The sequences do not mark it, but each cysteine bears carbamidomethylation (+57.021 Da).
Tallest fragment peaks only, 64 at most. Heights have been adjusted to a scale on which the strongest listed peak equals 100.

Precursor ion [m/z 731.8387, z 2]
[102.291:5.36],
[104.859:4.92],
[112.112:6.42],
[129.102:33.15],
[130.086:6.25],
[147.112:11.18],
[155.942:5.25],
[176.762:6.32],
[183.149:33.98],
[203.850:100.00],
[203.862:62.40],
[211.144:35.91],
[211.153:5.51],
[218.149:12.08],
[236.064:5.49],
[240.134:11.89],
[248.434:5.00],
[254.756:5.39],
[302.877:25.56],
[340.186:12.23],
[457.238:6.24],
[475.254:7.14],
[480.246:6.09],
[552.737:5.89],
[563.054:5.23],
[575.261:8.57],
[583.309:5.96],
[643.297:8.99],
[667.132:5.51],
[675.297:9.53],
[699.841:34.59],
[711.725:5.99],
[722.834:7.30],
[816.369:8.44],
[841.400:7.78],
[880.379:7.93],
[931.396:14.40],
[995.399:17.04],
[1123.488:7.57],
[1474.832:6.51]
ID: [Delta:H(2)C(2)]-LAEKDEEM[Oxidation]EQAK
Assignment confidence: 0.70
Next best: none of these (prob. 0.30)
Precursor neutral mass: 1461.663 Da
Peak annotations:
  112.11 a1
  129.10 y1-H2O
  130.09 y1-NH3
  147.11 y1
  183.15 a2
  211.14 b2
  218.15 y2
  340.19 b3
  457.24 y4-H2O
  475.25 y4
  583.31 b5
  699.84 p-CH4SO++
  722.83 p-H2O++
  816.37 y7-CH4SO
  841.40 b7
  880.38 y7
  931.40 y8-CH4SO
  995.40 y8
  1123.49 y9

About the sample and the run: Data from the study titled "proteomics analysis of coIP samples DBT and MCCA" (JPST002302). Organism(s): Mus musculus. The sample: treatment: IgG control pull-down. The digestion used trypsin. Which instrument and fragmentation? Q Exactive and HCD.